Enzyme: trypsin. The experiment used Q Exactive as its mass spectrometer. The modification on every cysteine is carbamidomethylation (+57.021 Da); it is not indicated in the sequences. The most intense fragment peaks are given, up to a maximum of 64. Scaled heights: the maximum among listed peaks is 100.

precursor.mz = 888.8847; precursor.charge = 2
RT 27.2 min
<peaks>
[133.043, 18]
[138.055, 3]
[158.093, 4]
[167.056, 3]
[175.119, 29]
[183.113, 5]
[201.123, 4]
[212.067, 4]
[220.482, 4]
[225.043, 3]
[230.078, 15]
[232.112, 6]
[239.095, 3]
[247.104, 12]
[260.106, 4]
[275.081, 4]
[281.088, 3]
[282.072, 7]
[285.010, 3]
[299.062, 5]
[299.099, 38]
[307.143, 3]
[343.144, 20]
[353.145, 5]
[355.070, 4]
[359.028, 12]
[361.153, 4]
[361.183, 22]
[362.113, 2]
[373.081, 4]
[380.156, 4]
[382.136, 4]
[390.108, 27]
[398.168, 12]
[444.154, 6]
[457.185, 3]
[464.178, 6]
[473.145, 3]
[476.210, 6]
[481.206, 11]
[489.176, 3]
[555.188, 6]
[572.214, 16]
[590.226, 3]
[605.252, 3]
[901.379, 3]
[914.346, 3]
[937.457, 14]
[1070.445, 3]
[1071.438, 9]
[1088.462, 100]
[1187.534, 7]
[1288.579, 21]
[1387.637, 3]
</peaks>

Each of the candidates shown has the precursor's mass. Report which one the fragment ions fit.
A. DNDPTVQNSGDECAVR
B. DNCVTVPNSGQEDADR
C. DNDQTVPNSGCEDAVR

Which one? B, DNCVTVPNSGQEDADR. b and y ions matched to peaks: 2 for A, 12 for B and 2 for C.

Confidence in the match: 0.90
Ion assignments: 133.043 immonium C(cam), 158.093 y1-NH3, 175.119 y1, 183.113 int. VT-H2O, 201.123 int. VT, 212.067 b2-H2O, 230.078 b2, 232.112 int. CV-CO, 260.106 int. CV, 275.081 int. NC, 343.144 int. CVT-H2O, 361.153 int. CVT, 361.183 y3, 362.113 a3, 373.081 b3-NH3, 390.108 b3, 476.210 y4, 489.176 b4, 572.214 b5-H2O, 590.226 b5, 605.252 y5, 1070.445 y10-H2O, 1071.438 y10-NH3, 1088.462 y10, 1187.534 y11, 1288.579 y12, 1387.637 y13